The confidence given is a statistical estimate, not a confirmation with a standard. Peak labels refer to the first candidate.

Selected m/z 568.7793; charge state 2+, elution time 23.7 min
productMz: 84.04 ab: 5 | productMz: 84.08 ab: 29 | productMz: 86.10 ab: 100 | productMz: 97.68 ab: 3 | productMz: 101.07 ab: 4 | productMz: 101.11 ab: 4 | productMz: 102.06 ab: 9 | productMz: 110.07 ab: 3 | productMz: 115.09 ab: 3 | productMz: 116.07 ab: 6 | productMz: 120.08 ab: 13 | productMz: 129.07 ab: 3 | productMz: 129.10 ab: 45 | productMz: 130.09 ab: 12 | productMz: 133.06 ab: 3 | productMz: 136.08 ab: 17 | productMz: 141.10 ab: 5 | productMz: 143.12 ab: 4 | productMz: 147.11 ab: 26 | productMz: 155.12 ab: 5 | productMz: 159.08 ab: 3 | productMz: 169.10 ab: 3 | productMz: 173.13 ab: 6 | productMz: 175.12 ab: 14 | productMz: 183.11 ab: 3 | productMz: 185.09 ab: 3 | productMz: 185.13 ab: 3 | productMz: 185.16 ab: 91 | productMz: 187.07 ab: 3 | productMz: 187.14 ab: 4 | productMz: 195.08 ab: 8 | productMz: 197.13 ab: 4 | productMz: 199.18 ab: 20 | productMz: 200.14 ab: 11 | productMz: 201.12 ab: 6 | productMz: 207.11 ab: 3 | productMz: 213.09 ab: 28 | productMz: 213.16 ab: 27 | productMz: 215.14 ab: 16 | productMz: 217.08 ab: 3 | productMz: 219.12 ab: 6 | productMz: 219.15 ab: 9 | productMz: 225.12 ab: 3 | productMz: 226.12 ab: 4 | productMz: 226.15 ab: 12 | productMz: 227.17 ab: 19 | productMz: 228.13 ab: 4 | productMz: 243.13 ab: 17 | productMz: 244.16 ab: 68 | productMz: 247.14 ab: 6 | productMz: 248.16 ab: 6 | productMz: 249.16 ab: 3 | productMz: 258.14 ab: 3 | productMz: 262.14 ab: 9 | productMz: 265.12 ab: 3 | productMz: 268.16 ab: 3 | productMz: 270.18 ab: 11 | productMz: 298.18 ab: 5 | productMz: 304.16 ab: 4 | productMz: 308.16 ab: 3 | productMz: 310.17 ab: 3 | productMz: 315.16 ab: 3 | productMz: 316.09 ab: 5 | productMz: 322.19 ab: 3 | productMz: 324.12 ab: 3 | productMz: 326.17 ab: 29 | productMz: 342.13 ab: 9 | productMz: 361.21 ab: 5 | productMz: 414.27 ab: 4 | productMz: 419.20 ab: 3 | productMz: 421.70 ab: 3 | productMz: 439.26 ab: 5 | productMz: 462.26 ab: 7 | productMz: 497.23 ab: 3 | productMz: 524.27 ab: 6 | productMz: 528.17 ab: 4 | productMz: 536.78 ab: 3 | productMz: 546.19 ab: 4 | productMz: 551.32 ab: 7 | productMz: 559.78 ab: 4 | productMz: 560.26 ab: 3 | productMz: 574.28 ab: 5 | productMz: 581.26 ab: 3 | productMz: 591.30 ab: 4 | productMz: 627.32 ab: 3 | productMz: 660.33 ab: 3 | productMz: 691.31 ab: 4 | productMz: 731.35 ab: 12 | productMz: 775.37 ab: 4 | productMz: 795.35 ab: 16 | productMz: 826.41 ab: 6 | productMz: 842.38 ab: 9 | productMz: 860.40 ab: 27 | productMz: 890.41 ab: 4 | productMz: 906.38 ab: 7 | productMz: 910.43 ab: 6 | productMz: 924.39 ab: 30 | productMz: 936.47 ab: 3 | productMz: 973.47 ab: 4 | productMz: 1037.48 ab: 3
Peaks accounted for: y1 +K 147.11, y2 +D 262.14, y3 +V 361.21, y4 +T 462.26, y5 +E 591.30, y7 +GM(+15.99) 795.35, y8 +E 924.39, y9 +I 1037.48, b2 +VI 213.16, y1-H2O 129.10, y1-NH3 130.09, y7-CH4SO 731.35, y8-CH4SO 860.40, y8-H2O 906.38, a2 185.16, precursor-NH3++ 560.26, imm. E-H2O 84.04, imm. K-NH3 84.08, imm. L/I 86.10, imm. K 101.11, imm. E 102.06
Leading candidate: VIEGM(+15.99)ETVDK
Certainty: 99%
Formula: C47H81N11O19S
Monoisotopic mass: 1135.5431 Da
Precursor error: +0.8 ppm
Neutral mass: 1135.544 Da
Order not shown by the fragments: G4-M5

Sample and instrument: Digestion of the proteins employed trypsin. The spectra come from Q Exactive Plus, and fragmentation was by HCD.